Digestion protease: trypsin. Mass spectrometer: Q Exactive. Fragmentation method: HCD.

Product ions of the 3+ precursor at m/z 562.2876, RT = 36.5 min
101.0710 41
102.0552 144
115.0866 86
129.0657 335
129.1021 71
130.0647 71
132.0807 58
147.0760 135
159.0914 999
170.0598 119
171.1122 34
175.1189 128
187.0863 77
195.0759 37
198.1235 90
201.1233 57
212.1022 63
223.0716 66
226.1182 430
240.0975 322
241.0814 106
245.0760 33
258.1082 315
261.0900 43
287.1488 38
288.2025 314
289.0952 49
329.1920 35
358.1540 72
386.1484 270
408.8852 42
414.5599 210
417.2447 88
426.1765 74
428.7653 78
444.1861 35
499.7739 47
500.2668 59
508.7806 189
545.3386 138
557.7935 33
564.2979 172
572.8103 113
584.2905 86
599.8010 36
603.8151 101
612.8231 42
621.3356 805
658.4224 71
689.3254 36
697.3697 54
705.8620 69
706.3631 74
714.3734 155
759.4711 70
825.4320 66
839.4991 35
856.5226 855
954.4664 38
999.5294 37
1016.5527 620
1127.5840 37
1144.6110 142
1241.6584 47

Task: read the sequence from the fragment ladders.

The precursor, m/z 562.2876 with charge state 3+, has neutral mass 1683.841 Da.

The y series goes from the C-terminus, and its starting value is water plus a proton (19.018):
y1 175.1189: +156.1011 = R
y2 288.2025: +113.0836 = L/I
y3 417.2447: +129.0422 = E
y4 545.3386: +128.0939 = K
y5 658.4224: +113.0838 = L/I
y6 759.4711: +101.0487 = T
y7 856.5226: +97.0515 = P
y8 1016.5527: +160.0301 = C(+57.02)
y9 1144.6110: +128.0583 = Q
y10 1241.6584: +97.0474 = P
Last y ion to whole peptide (MH+): 443.19 = a gap (residues unknown)

b fragments, read from the N-terminus, starting with one proton (1.007):
b2 258.1082: +257.1009 = a gap, perhaps A + W, or C(+57.02) + P, or E + Q
b3 444.1861: +186.0779 = W

These singly charged ions give only part of the sequence: [257.1009]WPQC(+57.02)PTLKELR. Any L could be I.

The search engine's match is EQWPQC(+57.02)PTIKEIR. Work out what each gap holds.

Gap 257.1009 -> EQ (257.101)
Peptide mass: 1683.840 Da (calculated).

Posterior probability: 99%
Explained peaks: 101.0710 = Q immonium | 102.0552 = a1+ | 159.0914 = W immonium | 175.1189 = y1+ | 198.1235 = int(PQ-CO) | 226.1182 = int(PQ) | 240.0975 = b2-H2O+ | 241.0814 = b2-NH3+ | 258.1082 = b2+ | 288.2025 = y2+ | 289.0952 = int(QC(+57.02)) | 386.1484 = int(PQC(+57.02)) | 414.5599 = y10+++ | 417.2447 = y3+ | 426.1765 = b3-H2O+ | 428.7653 = y7++ | 444.1861 = b3+ | 499.7739 = y8-H2O++ | 500.2668 = y8-NH3++ | 508.7806 = y8++ | 545.3386 = y4+ | 564.2979 = y9-NH3++ | 572.8103 = y9++ | 612.8231 = y10-NH3++ | 621.3356 = y10++ | 658.4224 = y5+ | 705.8620 = y11-NH3++ | 706.3631 = y11-NH3++ isotope | 714.3734 = y11++ | 759.4711 = y6+ | 839.4991 = y7-NH3+ | 856.5226 = y7+ | 999.5294 = y8-NH3+ | 1016.5527 = y8+ | 1127.5840 = y9-NH3+ | 1144.6110 = y9+ | 1241.6584 = y10+